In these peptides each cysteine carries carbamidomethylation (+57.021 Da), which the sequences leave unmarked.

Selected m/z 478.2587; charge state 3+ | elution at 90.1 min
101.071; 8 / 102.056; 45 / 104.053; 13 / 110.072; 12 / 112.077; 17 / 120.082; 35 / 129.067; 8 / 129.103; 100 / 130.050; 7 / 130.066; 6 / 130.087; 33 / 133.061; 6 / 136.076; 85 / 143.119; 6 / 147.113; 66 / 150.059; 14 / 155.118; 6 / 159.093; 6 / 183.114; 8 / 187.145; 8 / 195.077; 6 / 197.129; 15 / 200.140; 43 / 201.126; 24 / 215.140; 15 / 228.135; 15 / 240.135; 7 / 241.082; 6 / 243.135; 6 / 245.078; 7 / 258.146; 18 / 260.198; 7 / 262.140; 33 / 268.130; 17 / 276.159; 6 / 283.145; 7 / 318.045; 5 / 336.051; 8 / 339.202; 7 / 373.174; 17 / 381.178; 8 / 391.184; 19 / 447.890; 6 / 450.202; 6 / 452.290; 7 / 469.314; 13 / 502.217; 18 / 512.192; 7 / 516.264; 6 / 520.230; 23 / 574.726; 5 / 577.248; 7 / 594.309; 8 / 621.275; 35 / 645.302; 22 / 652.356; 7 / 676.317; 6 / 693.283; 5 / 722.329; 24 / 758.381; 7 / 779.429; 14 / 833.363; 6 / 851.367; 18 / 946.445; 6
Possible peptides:
  NIKLLETTEEDK (confidence 99%)
PTMs: none
Monoisotopic mass: 1431.7457 Da
Explained intensity: 52%
Backbone bonds with an ion: 9 of 11
Protein: tRNA methyltransferase 10 homolog C (TRMT10C, Q7L0Y3)
Protein's organism: Homo sapiens
Precursor neutral mass: 1431.754 Da
Order not fixed by the main ion series: N1-I2, K3-L4
Annotated peaks: 129.103 is y1-H2O, 147.113 is y1, 102.056 is imm E, 200.140 is a2, 621.275 is y5, 130.087 is y1-NH3, 262.140 is y2, 722.329 is y6, 520.230 is y4, 391.184 is y3, 851.367 is y7, 502.217 is y4-H2O, 373.174 is y3-H2O, 228.135 is b2, 469.314 is b4, 594.309 is y10-H2O++, 452.290 is b4-NH3, 339.202 is b3-NH3, 833.363 is y7-H2O, 946.445 is y8-H2O

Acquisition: The sample originates from Homo sapiens. Sample conditions: material: colorectal tissue, microdissected cells (FFPE); clinical group: adenoma. Protein digestion was performed with trypsin. MS2 fragmentation method: HCD.